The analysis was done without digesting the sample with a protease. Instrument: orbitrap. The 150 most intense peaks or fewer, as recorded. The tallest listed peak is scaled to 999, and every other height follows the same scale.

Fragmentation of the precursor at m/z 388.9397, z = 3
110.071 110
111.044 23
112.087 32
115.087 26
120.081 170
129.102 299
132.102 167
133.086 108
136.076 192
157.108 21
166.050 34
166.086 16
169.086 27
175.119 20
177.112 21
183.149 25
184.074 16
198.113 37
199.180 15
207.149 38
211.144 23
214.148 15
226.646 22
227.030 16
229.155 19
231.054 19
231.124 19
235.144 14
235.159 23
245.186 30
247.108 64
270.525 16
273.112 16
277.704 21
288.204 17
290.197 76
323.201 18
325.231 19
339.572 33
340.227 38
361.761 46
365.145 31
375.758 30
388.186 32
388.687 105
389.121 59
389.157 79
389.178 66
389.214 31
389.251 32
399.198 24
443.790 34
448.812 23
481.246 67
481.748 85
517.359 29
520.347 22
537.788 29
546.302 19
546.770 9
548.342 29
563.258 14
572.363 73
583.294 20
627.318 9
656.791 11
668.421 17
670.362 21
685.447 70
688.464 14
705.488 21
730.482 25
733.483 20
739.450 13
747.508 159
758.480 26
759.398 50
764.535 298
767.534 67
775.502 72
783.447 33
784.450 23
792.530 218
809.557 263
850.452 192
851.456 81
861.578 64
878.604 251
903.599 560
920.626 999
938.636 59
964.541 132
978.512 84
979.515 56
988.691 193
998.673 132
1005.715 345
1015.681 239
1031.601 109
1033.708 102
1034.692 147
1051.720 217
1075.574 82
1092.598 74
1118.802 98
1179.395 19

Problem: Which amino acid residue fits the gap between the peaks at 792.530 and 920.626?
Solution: The spacing of 128.096 matches lysine (K), whose residue mass is 128.095.

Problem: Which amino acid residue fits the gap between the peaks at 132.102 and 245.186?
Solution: Delta = 113.084; match: leucine or isoleucine (L/I) (residue mass 113.084).

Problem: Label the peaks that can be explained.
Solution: 132.102 [y1 +I], 245.186 [y2 +L], 157.108 [b2^2 +RR], 235.159 [b3^2 +R], 340.227 [b5^2 +IP], 792.530 [b6 +I], 920.626 [b7 +K], 1033.708 [b8 +L], 517.359 [b8^2], 226.646 [b3-17^2], 775.502 [b6-17], 903.599 [b7-17], 764.535 [a6], 1005.715 [a8], 112.087 [imm. R-17]

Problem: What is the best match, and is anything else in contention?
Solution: RRRIPIKLI 99%